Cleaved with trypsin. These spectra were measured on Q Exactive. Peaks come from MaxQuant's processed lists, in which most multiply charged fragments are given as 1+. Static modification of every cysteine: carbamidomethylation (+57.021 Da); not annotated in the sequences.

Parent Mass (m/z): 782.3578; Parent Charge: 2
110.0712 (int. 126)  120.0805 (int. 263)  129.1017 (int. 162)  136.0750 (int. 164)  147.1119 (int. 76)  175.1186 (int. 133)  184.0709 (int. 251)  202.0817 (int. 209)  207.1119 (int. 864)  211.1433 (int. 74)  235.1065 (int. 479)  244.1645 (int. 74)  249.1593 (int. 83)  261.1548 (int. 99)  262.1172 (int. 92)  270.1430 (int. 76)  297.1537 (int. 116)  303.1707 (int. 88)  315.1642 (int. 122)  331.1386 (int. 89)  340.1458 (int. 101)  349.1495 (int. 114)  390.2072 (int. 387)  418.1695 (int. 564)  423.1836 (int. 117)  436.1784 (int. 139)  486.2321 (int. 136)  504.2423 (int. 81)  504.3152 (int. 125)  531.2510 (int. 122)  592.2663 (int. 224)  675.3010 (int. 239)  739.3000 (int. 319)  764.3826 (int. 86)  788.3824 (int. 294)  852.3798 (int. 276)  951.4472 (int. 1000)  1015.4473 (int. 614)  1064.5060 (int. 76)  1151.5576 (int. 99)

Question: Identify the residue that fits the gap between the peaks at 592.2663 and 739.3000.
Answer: For a gap of 147.0337, the match is methionine (M) with oxidation, with residue mass 147.0354.

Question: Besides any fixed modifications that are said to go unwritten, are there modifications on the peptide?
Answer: Yes. Modification list: oxidation on M8.

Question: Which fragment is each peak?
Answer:
- y1 +R, 175.1186
- y4 +SGA, 390.2072
- y6 +SD, 592.2663
- y7 +M(+15.99), 739.3000
- y8 +I, 852.3798
- y9 +Y, 1015.4473
- b2 +SF, 235.1065
- b3 +N, 349.1495
- b4 +S, 436.1784
- y7-CH4SO, 675.3010
- y8-CH4SO, 788.3824
- y9-CH4SO, 951.4472
- y11-CH4SO, 1151.5576
- b3-H2O, 331.1386
- b4-H2O, 418.1695
- b5-H2O, 531.2510
- a2, 207.1119
- internal NS-H2O, 184.0709
- internal NS, 202.0817
- internal FN, 262.1172
- internal NSI-H2O, 297.1537
- internal NSI, 315.1642
- immonium F, 120.0805
- immonium Y, 136.0750

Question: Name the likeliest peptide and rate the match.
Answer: SFNSIYIM(+15.99)SDSGAR
Confidence: confident

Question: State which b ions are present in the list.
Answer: b2, b3 and b4.

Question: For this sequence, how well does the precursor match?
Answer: Calculated m/z 782.3590 implies an error of -1.6 ppm.

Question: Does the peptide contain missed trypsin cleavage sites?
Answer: Missed cleavages: none.